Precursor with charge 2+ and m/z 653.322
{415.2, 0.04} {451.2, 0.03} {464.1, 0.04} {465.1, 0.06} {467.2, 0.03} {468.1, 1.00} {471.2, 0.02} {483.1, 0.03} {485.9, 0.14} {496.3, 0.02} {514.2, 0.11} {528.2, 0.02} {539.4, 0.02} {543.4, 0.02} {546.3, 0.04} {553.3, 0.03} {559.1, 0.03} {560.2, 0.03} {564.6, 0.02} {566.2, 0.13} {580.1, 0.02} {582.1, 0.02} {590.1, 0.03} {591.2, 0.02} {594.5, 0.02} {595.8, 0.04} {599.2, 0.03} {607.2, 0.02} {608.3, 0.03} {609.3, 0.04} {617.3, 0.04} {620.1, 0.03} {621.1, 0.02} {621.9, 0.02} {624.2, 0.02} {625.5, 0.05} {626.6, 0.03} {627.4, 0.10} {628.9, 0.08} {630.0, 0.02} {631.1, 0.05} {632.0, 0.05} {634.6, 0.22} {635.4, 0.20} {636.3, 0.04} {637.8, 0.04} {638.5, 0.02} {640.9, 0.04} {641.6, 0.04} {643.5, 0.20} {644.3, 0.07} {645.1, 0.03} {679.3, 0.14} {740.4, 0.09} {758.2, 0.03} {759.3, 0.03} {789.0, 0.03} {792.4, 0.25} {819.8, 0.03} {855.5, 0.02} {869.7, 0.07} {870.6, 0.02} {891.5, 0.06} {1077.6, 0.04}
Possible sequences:
1) DIN[Deamidated]AVLIDM[Oxidation]ER [98%]
PTMs: deamidation on N3 and oxidation on M9 | Molecular formula: C54H92N14O21S | Share of listed intensity explained: 24% | Cleavages seen: 6 of 10 | Organism: Homo sapiens | Measured neutral mass: 1304.629 Da
Peak assignments:
451.2,y3
566.2,y4
679.3,y5
792.4,y6
891.5,y7
1077.6,y9
415.2,b4
514.2,b5
627.4,b6
740.4,b7
855.5,b8
496.3,b5-H2O
609.3,b6-H2O

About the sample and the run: This sample is of Homo sapiens origin. Sample details: strain: HEK293T; material: cells; treatment: bait: MALAT1-targeting guide RNA; method: CARPID proximity labelling, LC-MS/MS. Digestion protease: trypsin. Fragment masses are of low resolution, good to about 0.5 m/z.